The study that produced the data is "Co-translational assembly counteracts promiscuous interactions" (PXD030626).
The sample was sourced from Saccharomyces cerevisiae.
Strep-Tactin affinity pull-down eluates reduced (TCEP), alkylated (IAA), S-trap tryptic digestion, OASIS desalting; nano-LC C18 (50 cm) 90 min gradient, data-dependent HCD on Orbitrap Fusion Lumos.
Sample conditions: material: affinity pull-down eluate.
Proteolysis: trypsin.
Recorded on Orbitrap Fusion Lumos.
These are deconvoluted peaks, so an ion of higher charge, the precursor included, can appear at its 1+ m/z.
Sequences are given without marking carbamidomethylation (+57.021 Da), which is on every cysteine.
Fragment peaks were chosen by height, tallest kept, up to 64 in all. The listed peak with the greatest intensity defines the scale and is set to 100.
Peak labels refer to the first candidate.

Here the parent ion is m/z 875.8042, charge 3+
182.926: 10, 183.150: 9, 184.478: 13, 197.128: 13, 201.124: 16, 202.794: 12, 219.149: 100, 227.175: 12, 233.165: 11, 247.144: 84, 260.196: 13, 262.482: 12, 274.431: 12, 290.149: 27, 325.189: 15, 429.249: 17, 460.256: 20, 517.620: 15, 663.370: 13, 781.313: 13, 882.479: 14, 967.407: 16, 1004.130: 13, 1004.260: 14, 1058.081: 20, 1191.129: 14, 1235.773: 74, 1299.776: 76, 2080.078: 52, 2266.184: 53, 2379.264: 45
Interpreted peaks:
mz,ion
260.20,y2 +LK
1299.78,y11
2080.08,y18
2266.18,y20 +SV
2379.26,y21 +L
247.14,b2 +VF
1235.77,y11-CH4SO
429.25,b4-H2O
219.15,a2
201.12,int. LS
227.18,int. LL
Top candidate: VFLSVNDDEGLHPLLQQIM(+15.99)SLLK
Conf.: about even, 60%
Not ruled out: none found
Measured neutral mass: 2624.391 Da